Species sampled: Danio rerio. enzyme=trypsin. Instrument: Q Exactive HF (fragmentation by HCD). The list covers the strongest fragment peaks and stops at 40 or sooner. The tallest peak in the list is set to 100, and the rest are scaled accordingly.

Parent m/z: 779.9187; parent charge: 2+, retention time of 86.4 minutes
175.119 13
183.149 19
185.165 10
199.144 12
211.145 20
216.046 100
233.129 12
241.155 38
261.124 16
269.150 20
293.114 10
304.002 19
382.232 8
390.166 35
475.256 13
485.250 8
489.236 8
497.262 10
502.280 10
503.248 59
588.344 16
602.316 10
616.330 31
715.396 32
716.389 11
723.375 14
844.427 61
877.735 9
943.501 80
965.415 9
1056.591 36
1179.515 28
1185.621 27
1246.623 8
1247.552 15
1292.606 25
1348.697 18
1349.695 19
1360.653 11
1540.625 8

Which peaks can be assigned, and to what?
  175.119 y1
  502.280 y4
  844.427 y7
  1056.591 y9
  1185.621 y10
  1348.697 y11
  723.375 y12(2+)
  211.145 b2
  503.248 b4
  616.330 b5
  715.396 b6
  943.501 b8
  485.250 y4-17
  183.149 a2
  475.256 a4
  233.129 internal PY-28
  261.124 internal PY
  293.114 internal YE
  390.166 internal PYE
  602.316 internal PYEIV
  1349.695 y11+i

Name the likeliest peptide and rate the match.
1. LPYEIVEVNPVMR - near certain, 99%

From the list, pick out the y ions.
y1, y4, y7, y9, y10, y11 and y12.

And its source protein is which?
Prostaglandin E synthase 2 (ptges2, Q7ZUC7), residues 130 to 142.